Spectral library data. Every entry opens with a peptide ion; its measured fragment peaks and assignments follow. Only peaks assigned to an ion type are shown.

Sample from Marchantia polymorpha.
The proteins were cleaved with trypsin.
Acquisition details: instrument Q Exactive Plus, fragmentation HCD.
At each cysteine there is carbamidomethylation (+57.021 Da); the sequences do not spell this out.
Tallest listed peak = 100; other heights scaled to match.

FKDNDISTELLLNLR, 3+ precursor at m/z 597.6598
```
102.055 <19> E immonium,
120.081 <50> F immonium,
173.128 <8> internal IS-CO,
175.118 <18> y1,
199.180 <21> internal LL-CO,
201.123 <7> internal IS,
203.102 <4> internal TE-CO,
215.138 <6> internal EL-CO,
227.175 <11> internal LL,
228.133 <4> internal LN,
231.097 <9> internal TE,
243.133 <6> internal EL,
276.170 <5> b2,
288.202 <7> y2,
310.637 <4> b5++,
345.102 <8> internal DND,
385.215 <8> y3-NH3,
402.245 <37> y3,
498.300 <5> y4-NH3,
515.329 <100> y4,
620.266 <21> b5,
628.412 <80> y5,
733.348 <11> b6,
741.496 <46> y6,
820.380 <5> b7,
870.541 <15> y7,
903.411 <6> b8-H2O,
921.436 <6> b8,
971.581 <9> y8,
1032.452 <4> b9-H2O,
1050.470 <20> b9,
1058.623 <8> y9,
1163.556 <12> b10
```
Match confidence: confident, 99%

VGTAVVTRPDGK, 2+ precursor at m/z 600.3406
```
129.102 <51> a2,
130.086 <14> y1-NH3,
147.113 <32> y1,
157.097 <21> b2,
204.134 <41> y2,
240.134 <20> b3-H2O,
258.145 <24> b3,
311.170 <28> b4-H2O,
329.182 <41> b4,
428.253 <14> b5,
471.770 <18> y9++,
673.362 <44> y6,
772.431 <100> y7,
942.533 <20> y9
```
Match confidence: confident, 99%

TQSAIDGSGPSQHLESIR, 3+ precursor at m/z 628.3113
```
101.071 <42> Q immonium,
102.056 <18> E immonium,
110.071 <36> H immonium,
175.119 <54> y1,
230.113 <100> b2,
370.169 <17> b4-H2O,
375.233 <18> y3,
483.255 <69> b5-H2O,
562.294 <48> y10++,
622.639 <19> precursor-NH3+++,
634.322 <86> y12++,
691.832 <81> y13++,
748.380 <41> y14++,
783.896 <21> y15++,
818.901 <19> y16-NH3++,
827.414 <76> y16++,
827.914 <86> y16++ isotope,
1066.547 <31> y9,
1123.582 <20> y10,
1382.657 <26> y13
```
Match confidence: confident, 99%

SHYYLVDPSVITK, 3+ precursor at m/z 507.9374
```
110.071 <19> H immonium,
129.102 <42> y1-H2O,
130.086 <20> y1-NH3,
136.075 <36> Y immonium,
147.113 <36> y1,
157.097 <7> internal PS-CO,
167.081 <8> internal PS-H2O,
185.092 <21> internal PS,
187.107 <8> internal SV,
187.144 <16> internal IT-CO,
197.128 <6> internal IT-H2O,
215.102 <22> internal VD,
215.138 <17> internal IT,
225.098 <47> b2,
248.160 <23> y2,
266.149 <12> internal PSV-H2O,
284.161 <25> internal PSV,
300.191 <6> internal SVI,
322.702 <59> y6++,
327.132 <7> internal YY,
361.243 <24> y3,
388.161 <75> b3,
397.243 <11> internal PSVI,
399.184 <6> internal VDPS,
460.313 <11> y4,
523.228 <9> a4,
547.345 <24> y5,
551.224 <71> b4,
636.311 <18> a5,
644.396 <100> y6,
646.297 <6> b5-H2O,
664.307 <72> b5,
759.422 <26> y7,
763.374 <10> b6
```
Match confidence: confident, 99%